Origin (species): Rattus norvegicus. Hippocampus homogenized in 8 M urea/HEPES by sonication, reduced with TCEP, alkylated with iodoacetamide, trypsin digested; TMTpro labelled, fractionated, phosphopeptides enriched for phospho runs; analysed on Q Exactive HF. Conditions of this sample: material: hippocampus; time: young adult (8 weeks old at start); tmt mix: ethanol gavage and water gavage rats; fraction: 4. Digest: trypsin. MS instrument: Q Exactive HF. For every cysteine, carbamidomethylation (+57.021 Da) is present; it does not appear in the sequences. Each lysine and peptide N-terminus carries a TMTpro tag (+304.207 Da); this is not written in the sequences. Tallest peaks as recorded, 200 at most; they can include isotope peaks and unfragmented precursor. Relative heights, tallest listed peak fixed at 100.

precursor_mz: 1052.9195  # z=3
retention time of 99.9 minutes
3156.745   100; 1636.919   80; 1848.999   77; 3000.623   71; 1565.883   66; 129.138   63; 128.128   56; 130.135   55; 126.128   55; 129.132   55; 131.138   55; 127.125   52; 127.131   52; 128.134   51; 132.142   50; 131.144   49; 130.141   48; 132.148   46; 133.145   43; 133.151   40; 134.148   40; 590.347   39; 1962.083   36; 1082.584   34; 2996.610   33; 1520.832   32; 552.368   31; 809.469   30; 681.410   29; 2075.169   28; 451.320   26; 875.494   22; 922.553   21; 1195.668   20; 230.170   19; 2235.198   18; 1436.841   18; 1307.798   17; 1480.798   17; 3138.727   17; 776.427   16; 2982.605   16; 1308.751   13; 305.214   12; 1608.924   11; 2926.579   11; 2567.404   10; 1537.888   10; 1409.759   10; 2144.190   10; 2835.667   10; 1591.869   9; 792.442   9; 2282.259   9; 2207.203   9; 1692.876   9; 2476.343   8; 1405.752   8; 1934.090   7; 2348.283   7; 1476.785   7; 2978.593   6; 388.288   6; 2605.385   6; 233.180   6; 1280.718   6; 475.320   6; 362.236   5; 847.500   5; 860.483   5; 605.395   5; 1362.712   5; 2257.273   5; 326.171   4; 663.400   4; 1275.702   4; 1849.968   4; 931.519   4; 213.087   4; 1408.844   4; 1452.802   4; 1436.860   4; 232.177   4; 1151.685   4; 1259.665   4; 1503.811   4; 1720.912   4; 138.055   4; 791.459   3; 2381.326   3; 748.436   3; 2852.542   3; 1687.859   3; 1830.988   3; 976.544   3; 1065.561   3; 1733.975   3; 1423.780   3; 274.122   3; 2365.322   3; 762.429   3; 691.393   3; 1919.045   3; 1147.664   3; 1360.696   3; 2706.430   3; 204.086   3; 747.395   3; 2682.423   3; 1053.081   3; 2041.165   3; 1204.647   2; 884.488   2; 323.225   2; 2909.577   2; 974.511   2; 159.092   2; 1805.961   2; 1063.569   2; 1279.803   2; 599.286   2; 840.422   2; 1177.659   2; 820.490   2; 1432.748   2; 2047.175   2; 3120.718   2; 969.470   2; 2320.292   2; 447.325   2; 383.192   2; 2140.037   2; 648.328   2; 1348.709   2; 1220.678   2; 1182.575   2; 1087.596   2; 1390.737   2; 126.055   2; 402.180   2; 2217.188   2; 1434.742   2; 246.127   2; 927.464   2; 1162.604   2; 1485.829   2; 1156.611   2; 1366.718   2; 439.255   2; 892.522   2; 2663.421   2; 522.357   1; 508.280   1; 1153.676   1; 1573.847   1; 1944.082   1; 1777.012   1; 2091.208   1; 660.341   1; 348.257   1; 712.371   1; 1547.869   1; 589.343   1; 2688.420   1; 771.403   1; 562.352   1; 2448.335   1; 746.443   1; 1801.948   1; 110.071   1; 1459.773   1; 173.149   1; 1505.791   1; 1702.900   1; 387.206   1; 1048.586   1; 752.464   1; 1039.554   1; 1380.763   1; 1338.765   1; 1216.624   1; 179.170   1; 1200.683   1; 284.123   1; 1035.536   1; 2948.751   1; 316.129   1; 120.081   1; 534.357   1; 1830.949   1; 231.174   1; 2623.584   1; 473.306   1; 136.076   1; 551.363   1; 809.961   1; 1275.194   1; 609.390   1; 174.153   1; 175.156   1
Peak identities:
  451.320 y1 +K
  552.368 y2 +T
  681.410 y3 +E
  809.469 y4 +Q
  922.553 y5 +L
  1082.584 y6 +C
  1195.668 y7 +L
  1308.751 y8 +I
  1423.780 y9 +D
  1520.832 y10 +P
  1591.869 y11 +A
  1720.912 y12 +E
  1849.968 y13 +E
  2282.259 y14 +K
  2381.326 y15 +V
  2567.404 y16 +W
  2682.423 y17 +D
  362.236 b1 +G
  475.320 b2 +L
  590.347 b3 +D
  776.427 b4 +W
  875.494 b5 +V
  1307.798 b6 +K
  1436.841 b7 +E
  1565.883 b8 +E
  1636.919 b9 +A
  1733.975 b10 +P
  1848.999 b11 +D
  1962.083 b12 +I
  2075.169 b13 +L
  2235.198 b14 +C
  2348.283 b15 +L
  2476.343 b16 +Q
  2605.385 b17 +E
  2706.430 b18 +T
  534.357 y2-H2O
  663.400 y3-H2O
  791.459 y4-H2O
  792.442 y4-NH3
  1065.561 y6-NH3
  1177.659 y7-H2O
  1503.811 y10-NH3
  1573.847 y11-H2O
  1702.900 y12-H2O
  1275.194 y16-H2O 2+
  1275.702 y16-NH3 2+
  1547.869 b8-H2O
  1830.988 b11-H2O
  1944.082 b12-H2O
  2217.188 b14-H2O
  2688.420 b18-H2O
  447.325 a2
  562.352 a3
  748.436 a4
  847.500 a5
  1279.803 a6
  1408.844 a7
  1537.888 a8
  1608.924 a9
  1934.090 a12
  2047.175 a13
  2207.203 a14
  2320.292 a15
  2448.335 a16
  3156.745 parent
  213.087 internal PD
  246.127 internal LC-CO
  274.122 internal LC
  284.123 internal APD
  326.171 internal PDI
  387.206 internal ILC
  402.180 internal CLQ
  439.255 internal PDIL
  599.286 internal PDILC
  691.393 internal KEE
  712.371 internal PDILCL
  762.429 internal KEEA
  159.092 Imm-W
  305.214 tag ion
  126.128 reporter
  127.125 reporter
  127.131 reporter
  128.128 reporter
  128.134 reporter
  129.132 reporter
  129.138 reporter
  130.135 reporter
  130.141 reporter
  131.138 reporter
  131.144 reporter
  132.142 reporter
  132.148 reporter
  133.145 reporter
  133.151 reporter
  134.148 reporter
Assignment: GLDWVKEEAPDILCLQETK
Reliability: 99%
Not ruled out: none
PTMs: only the fixed ones | Formula: C123[13C]21H233N27[15N]6O42S | Mass error: +0.3 ppm | Bonds covered: 18 of 18 | Protein: DNA repair nuclease/redox regulator APEX1 (Apex1, P43138) | Neutral mass: 3155.737 Da | Order not shown by the fragments: none